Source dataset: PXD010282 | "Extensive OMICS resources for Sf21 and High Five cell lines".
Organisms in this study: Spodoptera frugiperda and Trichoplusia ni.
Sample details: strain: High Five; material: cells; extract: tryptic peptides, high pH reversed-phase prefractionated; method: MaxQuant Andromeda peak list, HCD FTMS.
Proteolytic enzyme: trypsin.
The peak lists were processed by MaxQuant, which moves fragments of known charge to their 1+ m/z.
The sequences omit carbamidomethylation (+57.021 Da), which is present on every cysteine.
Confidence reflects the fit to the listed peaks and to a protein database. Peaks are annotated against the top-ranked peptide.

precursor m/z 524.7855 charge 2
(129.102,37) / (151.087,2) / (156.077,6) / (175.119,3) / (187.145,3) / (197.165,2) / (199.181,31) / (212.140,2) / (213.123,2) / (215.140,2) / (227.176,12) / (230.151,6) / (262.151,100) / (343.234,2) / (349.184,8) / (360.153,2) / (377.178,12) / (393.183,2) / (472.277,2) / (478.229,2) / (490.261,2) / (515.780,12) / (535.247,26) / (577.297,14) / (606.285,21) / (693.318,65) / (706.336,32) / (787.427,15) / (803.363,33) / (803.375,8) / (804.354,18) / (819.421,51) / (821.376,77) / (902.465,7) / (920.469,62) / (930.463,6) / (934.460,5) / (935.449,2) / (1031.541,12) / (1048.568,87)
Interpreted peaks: 175.12 (y1 +R), 262.15 (y2 +S), 377.18 (y3 +N[Deamidated]), 490.26 (y4 +I), 577.30 (y5 +S), 706.34 (y6 +E), 819.42 (y7 +I), 920.47 (y8 +T), 230.15 (b2 +KT), 343.23 (b3 +I), 472.28 (b4 +E), 787.43 (b7 +SIN[Deamidated]), 360.15 (y3-17), 902.47 (y8-18), 212.14 (b2-18), 213.12 (b2-17), 515.78 (precursor-18^2+), 1048.57 (precursor), 187.15 (internal TI-28), 215.14 (internal TI)
Rank 1: KTIESIN[Deamidated]SR
Confidence in the match: high
Mods: deamidation on N7 | Calculated mass: 1047.5560 Da | Precursor error: +0.4 ppm | Explained intensity: 53% | Backbone bonds with an ion: 8 of 8 | Precursor neutral mass: 1047.556 Da | Order taken from the database: none